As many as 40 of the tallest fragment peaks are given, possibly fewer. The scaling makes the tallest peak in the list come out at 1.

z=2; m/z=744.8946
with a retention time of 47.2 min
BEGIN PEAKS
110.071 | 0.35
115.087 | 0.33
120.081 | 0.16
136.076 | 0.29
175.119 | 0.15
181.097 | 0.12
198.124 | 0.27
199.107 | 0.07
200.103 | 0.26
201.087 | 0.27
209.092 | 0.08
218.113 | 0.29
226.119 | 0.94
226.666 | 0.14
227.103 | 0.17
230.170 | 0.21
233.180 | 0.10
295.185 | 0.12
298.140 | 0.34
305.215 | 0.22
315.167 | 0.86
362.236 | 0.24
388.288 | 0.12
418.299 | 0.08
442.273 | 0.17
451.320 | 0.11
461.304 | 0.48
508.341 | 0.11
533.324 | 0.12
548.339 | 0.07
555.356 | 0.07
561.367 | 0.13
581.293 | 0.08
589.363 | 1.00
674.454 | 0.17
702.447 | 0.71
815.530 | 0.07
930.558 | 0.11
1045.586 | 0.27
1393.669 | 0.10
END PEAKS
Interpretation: [TMTpro]-GVQIIDDEPQA (prob. 99%)
Chemical formula: C58[13C]7H106N14[15N]2O23
Theoretical neutral mass: 1487.7792 Da
Precursor mass error: -3.1 ppm
Explained intensity: 70%
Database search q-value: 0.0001
Organism: Homo sapiens
Termini: one end was not made by the enzyme
Residues whose order the peaks leave open: Q10-A11
Labelled peaks: 198.124: internal PQ-CO; 199.107: internal EP-CO; 200.103: y(2)-H2O; 201.087: y(2)-NH3; 209.092: internal EP-H2O; 218.113: y(2); 226.119: internal PQ; 227.103: internal EP; 298.140: y(3)-NH3; 305.215: tag ion; 315.167: y(3); 362.236: b(1); 461.304: b(2); 561.367: a(3); 589.363: b(3); 674.454: a(4); 702.447: b(4); 815.530: b(5); 930.558: b(6); 1045.586: b(7)

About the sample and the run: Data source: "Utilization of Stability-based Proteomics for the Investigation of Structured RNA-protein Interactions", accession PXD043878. The sample derives from Homo sapiens. The sample: strain: LNCaP; material: nuclear lysate. Protein cleavage by trypsin. The instrument in this experiment was Orbitrap Exploris 480; ions were fragmented by HCD.